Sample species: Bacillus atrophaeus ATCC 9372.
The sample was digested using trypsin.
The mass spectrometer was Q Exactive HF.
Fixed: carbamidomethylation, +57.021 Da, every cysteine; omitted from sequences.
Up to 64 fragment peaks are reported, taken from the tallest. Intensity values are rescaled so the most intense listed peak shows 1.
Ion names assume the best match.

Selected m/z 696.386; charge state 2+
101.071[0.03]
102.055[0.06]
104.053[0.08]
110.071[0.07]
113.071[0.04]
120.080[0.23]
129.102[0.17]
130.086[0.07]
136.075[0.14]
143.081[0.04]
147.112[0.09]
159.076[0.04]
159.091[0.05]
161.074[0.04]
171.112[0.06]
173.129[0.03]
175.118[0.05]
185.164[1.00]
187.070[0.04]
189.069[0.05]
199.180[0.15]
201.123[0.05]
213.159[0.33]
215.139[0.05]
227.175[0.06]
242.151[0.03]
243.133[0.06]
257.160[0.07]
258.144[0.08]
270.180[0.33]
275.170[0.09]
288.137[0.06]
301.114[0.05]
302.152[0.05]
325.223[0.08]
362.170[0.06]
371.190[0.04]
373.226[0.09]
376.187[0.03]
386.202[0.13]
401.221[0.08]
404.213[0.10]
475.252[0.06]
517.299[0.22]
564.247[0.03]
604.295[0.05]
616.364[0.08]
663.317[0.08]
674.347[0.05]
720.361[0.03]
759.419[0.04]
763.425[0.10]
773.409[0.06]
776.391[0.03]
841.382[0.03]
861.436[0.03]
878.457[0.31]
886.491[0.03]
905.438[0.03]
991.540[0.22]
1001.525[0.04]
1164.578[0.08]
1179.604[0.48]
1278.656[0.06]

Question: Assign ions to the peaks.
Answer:
- 147.112: y1+
- 275.170: y2+
- 404.213: y3+
- 517.299: y4+
- 616.364: y5+
- 763.425: y6+
- 878.457: y7+
- 991.540: y8+
- 1179.604: y10+
- 1278.656: y11+
- 213.159: b2+
- 270.180: b3+
- 401.221: b4+
- 776.391: b7+
- 129.102: y1-H2O+
- 130.086: y1-NH3+
- 257.160: y2-H2O+
- 258.144: y2-NH3+
- 386.202: y3-H2O+
- 861.436: y7-NH3+
- 185.164: a2+
- 373.226: a4+
- 161.074: internal GM-CO
- 189.069: internal GM
- 215.139: internal LE-CO
- 243.133: internal LE
- 288.137: internal VGM
- 302.152: internal GMI
- 362.170: internal DFV
- 371.190: internal LEQ
- 376.187: internal IDF
- 475.252: internal IDFV
- 101.071: imm(Q)
- 102.055: imm(E)
- 104.053: imm(M)
- 120.080: imm(F)

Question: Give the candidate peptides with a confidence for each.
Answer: IVGMIDFVLEQK [99%]
Likely co-fragmented peptide: IIYDLVDVVEGR/2 at m/z 695.88, with y1+ 175.118, b2+ 227.175, y6+ 674.347, y7+ 773.409, y8+ 886.491, y9+ 1001.525, y10+ 1164.578